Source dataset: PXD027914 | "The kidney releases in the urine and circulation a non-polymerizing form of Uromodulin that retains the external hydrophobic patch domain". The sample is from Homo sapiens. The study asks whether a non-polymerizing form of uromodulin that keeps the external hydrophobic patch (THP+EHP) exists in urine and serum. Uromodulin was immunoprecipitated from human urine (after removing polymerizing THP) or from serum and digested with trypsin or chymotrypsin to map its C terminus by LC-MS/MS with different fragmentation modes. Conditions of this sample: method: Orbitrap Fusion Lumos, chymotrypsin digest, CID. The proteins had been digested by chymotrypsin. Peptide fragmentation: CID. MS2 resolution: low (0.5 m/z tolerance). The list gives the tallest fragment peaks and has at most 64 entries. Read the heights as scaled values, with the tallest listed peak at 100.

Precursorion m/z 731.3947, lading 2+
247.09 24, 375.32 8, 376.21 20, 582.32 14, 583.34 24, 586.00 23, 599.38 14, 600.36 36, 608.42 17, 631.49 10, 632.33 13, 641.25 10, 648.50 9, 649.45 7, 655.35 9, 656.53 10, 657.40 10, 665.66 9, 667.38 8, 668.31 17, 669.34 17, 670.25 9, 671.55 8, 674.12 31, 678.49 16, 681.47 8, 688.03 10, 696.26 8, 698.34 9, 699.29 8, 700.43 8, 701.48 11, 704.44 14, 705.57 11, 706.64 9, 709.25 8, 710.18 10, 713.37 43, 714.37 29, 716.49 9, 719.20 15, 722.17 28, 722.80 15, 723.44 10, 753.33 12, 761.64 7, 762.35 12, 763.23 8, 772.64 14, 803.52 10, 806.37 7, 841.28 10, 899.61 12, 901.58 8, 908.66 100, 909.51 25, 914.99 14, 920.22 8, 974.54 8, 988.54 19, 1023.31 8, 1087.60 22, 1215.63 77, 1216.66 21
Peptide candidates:
1. DMKVSLKTALQPM 99%
Molecular formula: C63H112N16O19S2 | Monoisotopic mass: 1460.7731 Da | Intensity explained: 20% | Backbone bonds with an ion: 4 of 12 | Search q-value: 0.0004 | Source protein: Uromodulin (UMOD, P07911) | Location: 430-442 | Protein's organism: Homo sapiens | Order taken from the database: M2-V4, L6-A9, L10-M13
Peak labels:
y_2 or b_2 247.09
y_11++ or b_11++ 608.42
y_12++ 674.12
y_8 901.58
b_9 974.54
y_9 988.54
y_10 or b_10 1087.60
y_11 or b_11 1215.63